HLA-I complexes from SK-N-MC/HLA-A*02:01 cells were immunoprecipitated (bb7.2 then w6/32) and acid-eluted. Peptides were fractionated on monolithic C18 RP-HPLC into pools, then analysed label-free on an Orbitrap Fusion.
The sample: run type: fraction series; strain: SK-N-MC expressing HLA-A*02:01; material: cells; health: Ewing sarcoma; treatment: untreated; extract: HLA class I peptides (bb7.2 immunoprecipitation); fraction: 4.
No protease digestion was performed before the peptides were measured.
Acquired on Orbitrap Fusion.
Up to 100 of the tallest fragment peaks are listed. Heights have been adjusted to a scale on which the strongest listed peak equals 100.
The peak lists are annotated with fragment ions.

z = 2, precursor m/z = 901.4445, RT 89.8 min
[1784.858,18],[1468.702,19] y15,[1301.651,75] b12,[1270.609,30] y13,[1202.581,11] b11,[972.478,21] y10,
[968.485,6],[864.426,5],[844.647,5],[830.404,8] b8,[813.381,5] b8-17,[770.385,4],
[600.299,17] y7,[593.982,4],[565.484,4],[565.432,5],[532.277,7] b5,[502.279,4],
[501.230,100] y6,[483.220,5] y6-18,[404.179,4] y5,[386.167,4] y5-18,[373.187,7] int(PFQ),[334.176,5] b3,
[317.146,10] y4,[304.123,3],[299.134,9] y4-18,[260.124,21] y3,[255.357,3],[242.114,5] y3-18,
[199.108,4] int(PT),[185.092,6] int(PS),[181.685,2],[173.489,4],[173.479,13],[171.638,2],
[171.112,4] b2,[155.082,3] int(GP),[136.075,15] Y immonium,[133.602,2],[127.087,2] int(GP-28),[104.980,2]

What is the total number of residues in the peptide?
Number of residues: 18.

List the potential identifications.
GLYPTPSNPFQVPSGPSG 0.99